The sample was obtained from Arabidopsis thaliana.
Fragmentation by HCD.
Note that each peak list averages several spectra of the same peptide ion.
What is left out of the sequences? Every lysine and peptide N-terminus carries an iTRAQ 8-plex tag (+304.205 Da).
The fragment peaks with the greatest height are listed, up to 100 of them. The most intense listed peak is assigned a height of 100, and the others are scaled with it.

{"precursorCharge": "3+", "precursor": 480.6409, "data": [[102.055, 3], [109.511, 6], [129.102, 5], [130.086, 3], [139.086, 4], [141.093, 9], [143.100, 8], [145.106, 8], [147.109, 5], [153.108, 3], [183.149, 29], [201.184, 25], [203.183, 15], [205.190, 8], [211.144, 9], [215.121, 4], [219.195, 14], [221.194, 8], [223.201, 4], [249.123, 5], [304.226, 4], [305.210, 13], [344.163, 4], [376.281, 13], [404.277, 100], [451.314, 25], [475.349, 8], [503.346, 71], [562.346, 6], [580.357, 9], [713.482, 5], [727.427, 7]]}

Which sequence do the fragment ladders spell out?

Precursor m/z = 480.6409, charge = 3+, neutral mass = 1438.901 Da.

y series from the C-terminal end, starting value H2O + H+ (19.018):
y1 451.314: +432.296 = K(+304.21)
y2 580.357: +129.043 = E
y3 727.427: +147.070 = F
Difference between MH+ and the last y ion: 712.48 = a stretch that the mass alone does not identify

b series from the N-terminal end, starting value H+ (1.007):
b1 404.277: +403.270 = V with the terminal +304.21
b2 503.346: +99.069 = V
b4 713.482: +210.136 = possibly L/I + P
(MH+ - H2O) less the final b ion: 708.42 = a stretch that the mass alone does not identify

Partial sequence: VV[210.136 Da]FEK.

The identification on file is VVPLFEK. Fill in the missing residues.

PL accounts for the 210.136 gap (calc. 210.137).
Total: 1438.901 Da calculated, 1438.901 Da from the precursor.

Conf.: 0.99
Ions assigned: immonium E 102.055, internal PL-CO 183.149, internal PL 211.144, whole tag 305.210, a1 376.281, b1 404.277, y1 451.314, a2 475.349, b2 503.346, y2-H2O 562.346, y2 580.357, b4 713.482, y3 727.427